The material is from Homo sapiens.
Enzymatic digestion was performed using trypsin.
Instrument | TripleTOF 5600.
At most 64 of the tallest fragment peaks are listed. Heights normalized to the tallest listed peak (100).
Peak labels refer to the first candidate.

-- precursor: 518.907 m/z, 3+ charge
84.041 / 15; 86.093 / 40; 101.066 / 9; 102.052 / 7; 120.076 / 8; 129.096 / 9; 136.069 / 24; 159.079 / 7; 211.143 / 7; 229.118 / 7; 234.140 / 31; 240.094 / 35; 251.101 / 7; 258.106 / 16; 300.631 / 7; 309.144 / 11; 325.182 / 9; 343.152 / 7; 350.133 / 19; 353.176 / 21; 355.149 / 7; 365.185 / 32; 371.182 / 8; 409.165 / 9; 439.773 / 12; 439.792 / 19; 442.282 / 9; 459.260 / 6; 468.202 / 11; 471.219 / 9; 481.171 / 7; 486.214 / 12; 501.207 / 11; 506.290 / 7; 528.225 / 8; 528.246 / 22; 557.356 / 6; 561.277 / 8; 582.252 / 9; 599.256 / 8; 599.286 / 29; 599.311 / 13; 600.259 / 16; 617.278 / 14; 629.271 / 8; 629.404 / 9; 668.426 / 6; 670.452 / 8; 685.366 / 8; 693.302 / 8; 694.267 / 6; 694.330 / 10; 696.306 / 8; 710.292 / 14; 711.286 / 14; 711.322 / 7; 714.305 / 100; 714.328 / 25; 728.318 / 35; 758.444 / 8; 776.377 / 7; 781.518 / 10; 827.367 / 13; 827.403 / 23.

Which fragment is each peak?
int(LD)	229.118
b2-18	240.094
b2	258.106
int(DAY)	350.133
b3-18	353.176
y3	365.185
b4-18	468.202
int(QLDN)	471.219
int(DAYM)	481.171
b4	486.214
y4	528.246
b5-18	582.252
y5	599.286
b5	600.259
y6-18	696.306
b6-17	711.286
y6	714.305
b6	728.318
y7	827.403

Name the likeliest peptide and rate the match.
EQLDNQLDAYMSK
Reliability: high, 99%
Next best: none found

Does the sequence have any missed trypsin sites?
Missed sites: 0.

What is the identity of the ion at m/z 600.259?
The ion b5 accounts for m/z 600.259: the first 5 residues (EQLDN), charge 1+.

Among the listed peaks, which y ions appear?
y3, y4, y5, y6 and y7.